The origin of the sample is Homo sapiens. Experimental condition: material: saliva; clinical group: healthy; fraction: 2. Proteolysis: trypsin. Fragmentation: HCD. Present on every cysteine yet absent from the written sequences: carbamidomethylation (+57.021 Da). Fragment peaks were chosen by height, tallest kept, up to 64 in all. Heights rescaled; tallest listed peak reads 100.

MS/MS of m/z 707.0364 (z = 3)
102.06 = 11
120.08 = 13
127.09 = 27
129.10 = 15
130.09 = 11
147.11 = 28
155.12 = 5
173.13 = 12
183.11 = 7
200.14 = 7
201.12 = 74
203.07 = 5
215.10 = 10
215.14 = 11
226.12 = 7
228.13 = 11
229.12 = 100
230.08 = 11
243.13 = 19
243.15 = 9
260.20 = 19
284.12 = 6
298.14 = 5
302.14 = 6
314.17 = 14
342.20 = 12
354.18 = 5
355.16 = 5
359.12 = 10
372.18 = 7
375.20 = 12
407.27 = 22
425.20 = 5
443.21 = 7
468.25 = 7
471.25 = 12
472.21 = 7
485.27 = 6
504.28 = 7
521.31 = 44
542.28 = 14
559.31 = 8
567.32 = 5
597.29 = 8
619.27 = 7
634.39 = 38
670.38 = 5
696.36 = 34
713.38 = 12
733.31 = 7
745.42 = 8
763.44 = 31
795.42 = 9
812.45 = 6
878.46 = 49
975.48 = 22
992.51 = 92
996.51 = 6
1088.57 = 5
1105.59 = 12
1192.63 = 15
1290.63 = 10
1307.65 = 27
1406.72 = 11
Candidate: VELEAK[Carbamyl]VDSLNDEINFLK (0.99)
PTMs: carbamylation on K6 | Theoretical neutral mass: 2118.0845 Da | Error: +1.4 ppm | Species: Homo sapiens | Neutral mass: 2118.087 Da
Fragment annotation:
229.12,b2
992.51,y8
201.12,a2
878.46,y7
521.31,y4
634.39,y5
696.36,b6-NH3
763.44,y6
147.11,y1
1307.65,y11
975.48,y8-NH3
407.27,y3
243.13,int(EL)
260.20,y2
1192.63,y10
129.10,y1-H2O
542.28,b5
314.17,int(LEA)
120.08,imm. F
1105.59,y9
342.20,b3
471.25,b4
713.38,b6
375.20,int(INF)
230.08,int(ND)
1406.72,y12
102.06,imm. E
130.09,y1-NH3
215.14,int(EL-CO)
228.13,int(LN)
1290.63,y11-NH3
215.10,int(VD)
359.12,int(NDE)
795.42,b7-NH3
243.15,int(AK[Carbamyl])
745.42,y6-H2O
472.21,int(LNDE)
504.28,y4-NH3
443.21,int(ELEA)
200.14,int(LN-CO)
485.27,int(LEAK[Carbamyl])
996.51,b9-H2O
302.14,int(VDS)
812.45,b7
284.12,int(VDS-H2O)
203.07,int(DS)
1088.57,y9-NH3